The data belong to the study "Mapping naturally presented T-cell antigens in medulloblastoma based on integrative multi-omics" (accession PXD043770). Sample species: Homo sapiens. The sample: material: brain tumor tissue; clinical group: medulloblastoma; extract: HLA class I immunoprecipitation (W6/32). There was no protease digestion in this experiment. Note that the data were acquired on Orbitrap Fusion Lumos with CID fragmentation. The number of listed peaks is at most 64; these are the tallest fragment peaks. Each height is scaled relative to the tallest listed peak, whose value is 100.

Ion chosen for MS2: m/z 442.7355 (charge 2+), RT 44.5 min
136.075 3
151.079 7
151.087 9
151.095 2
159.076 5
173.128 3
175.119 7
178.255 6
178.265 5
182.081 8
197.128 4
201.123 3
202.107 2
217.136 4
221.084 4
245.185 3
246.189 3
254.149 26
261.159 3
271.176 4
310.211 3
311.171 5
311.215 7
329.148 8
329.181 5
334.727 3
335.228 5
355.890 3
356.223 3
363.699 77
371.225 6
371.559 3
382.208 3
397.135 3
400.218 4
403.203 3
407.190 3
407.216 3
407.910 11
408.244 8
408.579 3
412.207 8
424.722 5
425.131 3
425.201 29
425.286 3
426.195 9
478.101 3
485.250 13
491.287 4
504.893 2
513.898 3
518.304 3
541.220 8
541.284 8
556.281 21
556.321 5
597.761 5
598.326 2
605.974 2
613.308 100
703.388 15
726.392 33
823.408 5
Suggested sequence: ASLGARFY
Confidence in the match: secure
Could also be: none
PTMs: none | Molecular formula: C41H61N11O11 | Precursor mass error: +1.4 ppm | Intensity explained: 60% | Backbone bonds with an ion: 7 of 7 | Species: Homo sapiens | Measured neutral mass: 883.456 Da | Residues the ladder does not order: none
What each peak is: y1 +Y 182.08; y2 +F 329.15; y3 +R 485.25; y4 +A 556.28; y5 +G 613.31; y6 +L 726.39; y6²⁺ 363.70; y7²⁺ +S 407.22; b2 +AS 159.08; b4 +LG 329.18; b5 +A 400.22; b6 +R 556.32; b7 +F 703.39; b3-H2O 254.15; b4-H2O 311.17; b5-H2O 382.21; internal SL-CO 173.13; internal SL 201.12; Imm-Y 136.08